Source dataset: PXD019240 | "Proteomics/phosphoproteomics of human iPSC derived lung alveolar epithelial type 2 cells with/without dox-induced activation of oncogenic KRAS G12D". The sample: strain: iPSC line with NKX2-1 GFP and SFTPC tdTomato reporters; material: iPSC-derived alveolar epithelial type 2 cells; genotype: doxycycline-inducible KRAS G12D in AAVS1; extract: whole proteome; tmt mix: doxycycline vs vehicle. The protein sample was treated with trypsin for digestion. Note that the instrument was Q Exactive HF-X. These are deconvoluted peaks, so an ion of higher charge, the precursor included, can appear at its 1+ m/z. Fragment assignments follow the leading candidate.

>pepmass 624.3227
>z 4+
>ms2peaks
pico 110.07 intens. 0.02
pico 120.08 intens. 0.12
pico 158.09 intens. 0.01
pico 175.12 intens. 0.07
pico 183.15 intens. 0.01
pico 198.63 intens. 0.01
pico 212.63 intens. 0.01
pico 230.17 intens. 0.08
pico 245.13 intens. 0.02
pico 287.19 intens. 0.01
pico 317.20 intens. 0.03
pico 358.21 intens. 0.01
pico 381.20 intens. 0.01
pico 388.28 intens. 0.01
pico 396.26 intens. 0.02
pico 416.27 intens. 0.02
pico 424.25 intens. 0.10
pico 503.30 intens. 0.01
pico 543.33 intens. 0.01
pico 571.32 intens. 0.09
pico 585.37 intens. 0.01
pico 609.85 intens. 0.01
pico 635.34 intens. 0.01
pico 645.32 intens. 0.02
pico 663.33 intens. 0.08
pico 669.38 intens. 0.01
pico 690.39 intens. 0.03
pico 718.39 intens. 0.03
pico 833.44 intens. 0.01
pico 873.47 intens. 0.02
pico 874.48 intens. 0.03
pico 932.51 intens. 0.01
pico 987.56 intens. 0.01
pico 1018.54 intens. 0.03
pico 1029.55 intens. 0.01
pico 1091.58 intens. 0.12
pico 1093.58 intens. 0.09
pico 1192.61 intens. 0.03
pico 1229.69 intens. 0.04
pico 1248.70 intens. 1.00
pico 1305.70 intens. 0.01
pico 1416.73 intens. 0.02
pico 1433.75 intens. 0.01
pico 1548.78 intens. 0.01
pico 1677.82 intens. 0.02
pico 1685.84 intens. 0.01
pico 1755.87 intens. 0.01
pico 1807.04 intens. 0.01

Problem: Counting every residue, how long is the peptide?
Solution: The peptide has 16 residues.

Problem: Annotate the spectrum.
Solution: 120.08 immonium F, 424.25 b_2, 571.32 b_3, 230.17 intact tag, 175.12 y_1, 1192.61 y_7, 718.39 b_4, 690.39 a_4, 1416.73 y_9-17, 1677.82 y_11, 396.26 a_2, 110.07 immonium H, 158.09 y_1-17, 1029.55 y_6, 1433.75 y_9, 287.19 b_1, 543.33 a_3, 1548.78 y_10, 212.63 b_2^2, 1305.70 y_8

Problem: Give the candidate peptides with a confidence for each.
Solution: (tmt)-GHFFVEDQIYC(cam)EK(tmt)HAR
Confidence in the match: firm, 99%
Lower-ranked matches: none found